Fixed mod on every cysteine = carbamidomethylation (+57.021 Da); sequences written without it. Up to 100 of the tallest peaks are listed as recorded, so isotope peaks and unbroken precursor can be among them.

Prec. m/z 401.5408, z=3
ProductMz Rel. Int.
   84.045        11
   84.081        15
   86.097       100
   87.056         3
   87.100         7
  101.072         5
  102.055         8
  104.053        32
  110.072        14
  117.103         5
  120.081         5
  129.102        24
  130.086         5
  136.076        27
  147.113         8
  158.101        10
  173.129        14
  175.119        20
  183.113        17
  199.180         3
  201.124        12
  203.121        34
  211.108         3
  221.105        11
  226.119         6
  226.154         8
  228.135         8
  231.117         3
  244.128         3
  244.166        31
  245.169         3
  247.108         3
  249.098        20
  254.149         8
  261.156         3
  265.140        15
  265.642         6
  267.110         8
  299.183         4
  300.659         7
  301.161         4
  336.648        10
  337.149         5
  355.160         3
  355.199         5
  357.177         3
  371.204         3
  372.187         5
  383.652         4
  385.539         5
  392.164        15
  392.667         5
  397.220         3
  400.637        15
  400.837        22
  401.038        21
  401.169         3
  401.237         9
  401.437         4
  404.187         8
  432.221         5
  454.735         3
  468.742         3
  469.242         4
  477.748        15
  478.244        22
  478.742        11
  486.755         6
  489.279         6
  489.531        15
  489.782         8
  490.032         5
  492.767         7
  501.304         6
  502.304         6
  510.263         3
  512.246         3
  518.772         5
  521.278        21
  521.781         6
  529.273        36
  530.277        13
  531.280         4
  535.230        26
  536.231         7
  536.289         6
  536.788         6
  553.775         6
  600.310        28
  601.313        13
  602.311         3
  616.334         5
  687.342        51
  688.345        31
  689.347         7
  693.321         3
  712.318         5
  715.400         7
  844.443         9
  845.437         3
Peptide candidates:
1. MVQEVDKEPK, probability 99%
Mods: none
Molecular formula: C51H87N13O18S
Precursor mass error: -0.6 ppm
Matched intensity: 26%
Cleavages seen: 8 of 9
Species: Nezara viridula
Precursor neutral mass: 1201.601 Da
Order not shown by the fragments: K7-E8
Peaks accounted for: 203.121 (a2) | 104.053 (imm. M) | 244.166 (y2) | 129.102 (y1-H2O) | 478.244 (y8-NH3^2+) | 477.748 (y8-H2O^2+) | 84.081 (imm. K-NH3) | 478.742 (y8-NH3^2+ isotope) | 84.045 (imm. E-H2O) | 844.443 (y7) | 147.113 (y1) | 102.055 (imm. E) | 226.154 (y2-H2O) | 715.400 (y6) | 486.755 (y8^2+) | 536.788 (y9^2+ isotope) | 536.289 (y9^2+) | 501.304 (y4) | 130.086 (y1-NH3) | 101.072 (imm. Q) | 616.334 (y5) | 355.199 (y3-H2O) | 231.117 (b2) | 245.169 (y2 isotope) | 357.177 (int(VQE))

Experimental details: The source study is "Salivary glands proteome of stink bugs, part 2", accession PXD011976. Organism(s): Nezara viridula. Sample details: material: salivary glands; sex and stage: mature female; extract: soluble protein extract, trypsin digest. Digest: trypsin. Which instrument? Q Exactive Plus.